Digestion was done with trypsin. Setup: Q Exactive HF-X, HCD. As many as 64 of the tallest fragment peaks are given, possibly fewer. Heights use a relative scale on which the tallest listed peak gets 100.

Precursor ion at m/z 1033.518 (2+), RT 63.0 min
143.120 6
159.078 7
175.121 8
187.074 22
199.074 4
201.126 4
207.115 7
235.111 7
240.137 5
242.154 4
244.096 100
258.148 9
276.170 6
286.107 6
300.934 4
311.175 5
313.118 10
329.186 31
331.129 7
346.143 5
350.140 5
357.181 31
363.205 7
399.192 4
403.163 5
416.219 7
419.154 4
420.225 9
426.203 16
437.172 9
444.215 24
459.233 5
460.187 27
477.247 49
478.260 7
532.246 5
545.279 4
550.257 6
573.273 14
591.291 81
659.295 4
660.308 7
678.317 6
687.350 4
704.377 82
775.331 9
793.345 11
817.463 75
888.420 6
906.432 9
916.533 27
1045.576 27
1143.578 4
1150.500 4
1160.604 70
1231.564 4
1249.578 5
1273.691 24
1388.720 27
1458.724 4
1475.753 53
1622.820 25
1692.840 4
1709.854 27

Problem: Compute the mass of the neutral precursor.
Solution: Evaluating 2 × (m/z − 1.00728) gives 2065.021 Da.

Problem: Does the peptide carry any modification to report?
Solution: No, there is none to report.

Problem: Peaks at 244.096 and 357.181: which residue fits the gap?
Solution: The separation is 113.085, consistent with leucine or isoleucine (L/I) at residue mass 113.084.

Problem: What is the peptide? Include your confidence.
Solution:
  DAGLSFSDIDEVILNGGSTR [99%]

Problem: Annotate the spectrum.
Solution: {"175.121": "y(1)+", "276.170": "y(2)+", "363.205": "y(3)+", "420.225": "y(4)+", "477.247": "y(5)+", "591.291": "y(6)+", "704.377": "y(7)+", "817.463": "y(8)+", "916.533": "y(9)+", "1045.576": "y(10)+", "1160.604": "y(11)+", "1273.691": "y(12)+", "1388.720": "y(13)+", "1622.820": "y(15)+", "1709.854": "y(16)+", "187.074": "b(2)+", "244.096": "b(3)+", "357.181": "b(4)+", "444.215": "b(5)+", "678.317": "b(7)+", "793.345": "b(8)+", "906.432": "b(9)+", "1150.500": "b(11)+", "1249.578": "b(12)+", "1475.753": "b(14)+", "459.233": "y(5)-H2O+", "687.350": "y(7)-NH3+", "1143.578": "y(11)-NH3+", "1458.724": "y(14)-NH3+", "1692.840": "y(16)-NH3+", "426.203": "b(5)-H2O+", "573.273": "b(6)-H2O+", "660.308": "b(7)-H2O+", "775.331": "b(8)-H2O+", "888.420": "b(9)-H2O+", "1231.564": "b(12)-H2O+", "159.078": "a(2)+", "329.186": "a(4)+", "416.219": "a(5)+", "201.126": "int LS", "207.115": "int SF-CO", "235.111": "int SF", "240.137": "int GLS-H2O", "242.154": "int AGL", "258.148": "int GLS", "350.140": "int FSD", "437.172": "int SFSD"}

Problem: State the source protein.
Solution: Chaperone protein DnaK (dnaK, A0AB35FWL2, Leuconostoc gelidum), residues 297 to 316 (shared; other genes: 1).

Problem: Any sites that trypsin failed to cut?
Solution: Zero missed sites.

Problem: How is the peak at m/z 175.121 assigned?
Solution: Assignment for m/z 175.121: y(1)+, i.e. the last residue (R), charge 1+.